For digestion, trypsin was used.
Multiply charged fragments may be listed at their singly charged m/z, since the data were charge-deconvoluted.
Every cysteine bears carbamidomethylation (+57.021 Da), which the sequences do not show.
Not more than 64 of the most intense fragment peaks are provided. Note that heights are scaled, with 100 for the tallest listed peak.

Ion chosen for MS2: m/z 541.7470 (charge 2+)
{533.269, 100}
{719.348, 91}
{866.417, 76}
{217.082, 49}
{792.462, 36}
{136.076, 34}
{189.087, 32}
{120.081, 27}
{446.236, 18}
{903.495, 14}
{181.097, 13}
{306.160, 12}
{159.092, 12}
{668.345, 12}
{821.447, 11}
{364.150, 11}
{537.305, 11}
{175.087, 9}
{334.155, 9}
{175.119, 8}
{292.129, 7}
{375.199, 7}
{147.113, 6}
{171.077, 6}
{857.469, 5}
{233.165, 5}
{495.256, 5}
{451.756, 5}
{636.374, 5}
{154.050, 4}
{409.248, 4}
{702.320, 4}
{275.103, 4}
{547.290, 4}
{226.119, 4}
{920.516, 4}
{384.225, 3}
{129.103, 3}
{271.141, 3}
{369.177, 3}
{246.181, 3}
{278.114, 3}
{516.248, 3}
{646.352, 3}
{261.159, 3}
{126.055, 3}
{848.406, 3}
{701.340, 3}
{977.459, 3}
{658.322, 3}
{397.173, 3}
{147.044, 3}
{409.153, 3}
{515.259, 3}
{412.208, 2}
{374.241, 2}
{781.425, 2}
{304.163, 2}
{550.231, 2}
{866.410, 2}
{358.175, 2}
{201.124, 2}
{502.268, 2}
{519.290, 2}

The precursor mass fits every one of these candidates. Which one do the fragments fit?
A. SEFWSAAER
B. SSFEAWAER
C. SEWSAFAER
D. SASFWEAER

SEFWSAAER (A).

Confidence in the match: 0.99
Matched peaks: 120.081 is imm. F, 159.092 is imm. W, 175.119 is y1, 189.087 is a2, 217.082 is b2, 304.163 is y2, 306.160 is FW-28 internal, 334.155 is FW internal, 358.175 is y3-17, 364.150 is b3, 375.199 is y3, 446.236 is y4, 515.259 is y5-18, 533.269 is y5, 550.231 is b4, 701.340 is y6-18, 702.320 is y6-17, 719.348 is y6, 848.406 is y7-18, 866.417 is y7